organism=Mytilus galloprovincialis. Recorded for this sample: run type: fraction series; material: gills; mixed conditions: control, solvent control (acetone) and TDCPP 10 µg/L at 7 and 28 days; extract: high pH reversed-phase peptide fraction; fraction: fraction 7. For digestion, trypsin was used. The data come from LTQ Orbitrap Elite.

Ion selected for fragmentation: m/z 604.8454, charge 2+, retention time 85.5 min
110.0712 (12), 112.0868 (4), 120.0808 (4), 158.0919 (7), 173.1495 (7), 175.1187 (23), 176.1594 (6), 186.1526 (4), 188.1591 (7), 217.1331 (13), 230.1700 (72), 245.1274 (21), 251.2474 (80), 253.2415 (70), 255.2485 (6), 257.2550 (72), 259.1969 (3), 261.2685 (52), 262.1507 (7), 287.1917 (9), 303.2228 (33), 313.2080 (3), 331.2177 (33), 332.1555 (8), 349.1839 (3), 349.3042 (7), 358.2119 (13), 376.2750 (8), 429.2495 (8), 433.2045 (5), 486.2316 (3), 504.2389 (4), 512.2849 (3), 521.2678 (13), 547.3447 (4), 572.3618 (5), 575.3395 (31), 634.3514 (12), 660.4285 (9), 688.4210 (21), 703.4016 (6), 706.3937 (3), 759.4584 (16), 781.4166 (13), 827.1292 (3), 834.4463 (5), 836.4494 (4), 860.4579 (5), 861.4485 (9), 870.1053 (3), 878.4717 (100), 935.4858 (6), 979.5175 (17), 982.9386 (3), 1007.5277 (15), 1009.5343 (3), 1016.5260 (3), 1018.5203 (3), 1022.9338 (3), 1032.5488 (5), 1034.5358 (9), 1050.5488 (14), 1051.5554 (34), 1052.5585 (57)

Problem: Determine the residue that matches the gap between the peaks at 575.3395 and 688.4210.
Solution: Delta = 113.0815; match: leucine or isoleucine (L/I) (residue mass 113.0841).

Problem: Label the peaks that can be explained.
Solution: 878.4717 [y8], 230.1700 [tag ion], 303.2228 [a1], 331.2177 [b1], 575.3395 [b3], 175.1187 [y1], 245.1274 [y2-NH3], 688.4210 [b4], 759.4584 [b5], 781.4166 [y7], 521.2678 [y5], 358.2119 [internal-PFI], 634.3514 [y6], 861.4485 [y8-NH3], 660.4285 [a4], 429.2495 [internal-PFIA], 332.1555 [y3-NH3], 158.0919 [y1-NH3], 262.1507 [y2], 433.2045 [y4-NH3], 860.4579 [y8-H2O], 120.0808 [immonium F], 112.0868 [immonium R-NH3], 504.2389 [y5-NH3], 547.3447 [a3], 349.1839 [y3]

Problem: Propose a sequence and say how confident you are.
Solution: [TMT6plex]-TPFIATSSR [secure, 99%]

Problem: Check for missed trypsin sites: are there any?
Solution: No site was missed.